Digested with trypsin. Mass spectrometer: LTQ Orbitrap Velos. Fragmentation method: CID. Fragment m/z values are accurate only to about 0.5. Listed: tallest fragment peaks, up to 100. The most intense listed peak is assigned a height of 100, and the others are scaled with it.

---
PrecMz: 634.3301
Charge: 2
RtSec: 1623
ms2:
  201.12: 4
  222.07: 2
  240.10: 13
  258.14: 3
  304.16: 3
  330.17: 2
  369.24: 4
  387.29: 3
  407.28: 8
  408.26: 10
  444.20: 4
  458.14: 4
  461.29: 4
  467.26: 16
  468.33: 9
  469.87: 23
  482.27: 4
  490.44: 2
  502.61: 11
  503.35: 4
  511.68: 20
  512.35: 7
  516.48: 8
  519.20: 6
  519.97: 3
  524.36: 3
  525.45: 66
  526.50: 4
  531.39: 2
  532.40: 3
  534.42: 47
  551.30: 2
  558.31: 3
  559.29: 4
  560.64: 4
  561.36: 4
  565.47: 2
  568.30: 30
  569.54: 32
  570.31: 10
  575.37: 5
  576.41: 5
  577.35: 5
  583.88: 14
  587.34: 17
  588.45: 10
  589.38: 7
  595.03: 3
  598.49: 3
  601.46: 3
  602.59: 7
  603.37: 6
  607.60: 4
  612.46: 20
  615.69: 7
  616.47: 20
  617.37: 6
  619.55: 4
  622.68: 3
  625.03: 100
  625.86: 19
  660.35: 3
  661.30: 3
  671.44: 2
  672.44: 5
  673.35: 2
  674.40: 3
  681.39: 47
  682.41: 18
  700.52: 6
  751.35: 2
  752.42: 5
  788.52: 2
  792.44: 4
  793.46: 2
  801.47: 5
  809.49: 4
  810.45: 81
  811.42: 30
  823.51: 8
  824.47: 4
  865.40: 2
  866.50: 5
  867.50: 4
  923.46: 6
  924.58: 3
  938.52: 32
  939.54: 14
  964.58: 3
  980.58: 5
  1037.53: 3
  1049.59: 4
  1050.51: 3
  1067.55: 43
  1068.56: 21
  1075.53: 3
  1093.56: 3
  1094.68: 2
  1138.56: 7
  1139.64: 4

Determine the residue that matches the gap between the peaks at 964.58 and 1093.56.
Here the gap is 128.98, a match for glutamate (E) with its residue mass of 129.04.

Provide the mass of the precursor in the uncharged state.
(m/z − 1.00728) × 2 = 1266.646 Da.

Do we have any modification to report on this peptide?
No, nothing to report.

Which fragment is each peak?
y2 +ER 304.16 | y3 +Y 467.26 | y4 +T 568.30 | y5 +L 681.39 | y6 +E 810.45 | y7 +K 938.52 | y7²⁺ 469.87 | y8 +E 1067.55 | y8²⁺ 534.42 | y9²⁺ +V 583.88 | b2 +TV 201.12 | b3 +E 330.17 | b5 +KE 587.34 | b6 +L 700.52 | b7 +T 801.47 | b8 +Y 964.58 | b9 +E 1093.56 | y4-NH3 551.30 | y6-H2O 792.44 | y8-H2O 1049.59 | y8-H2O²⁺ 525.45 | b9-H2O 1075.53 | a6 672.44 | prec-H2O²⁺ 625.03 | y6 isotope 811.42 | y7 isotope 939.54 | y8 isotope 1068.56 | b9 isotope 1094.68

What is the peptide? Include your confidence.
1) TVEKELTYER | almost certain, 99%

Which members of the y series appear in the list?
y2, y3, y4, y5, y6, y7, y8 and y9.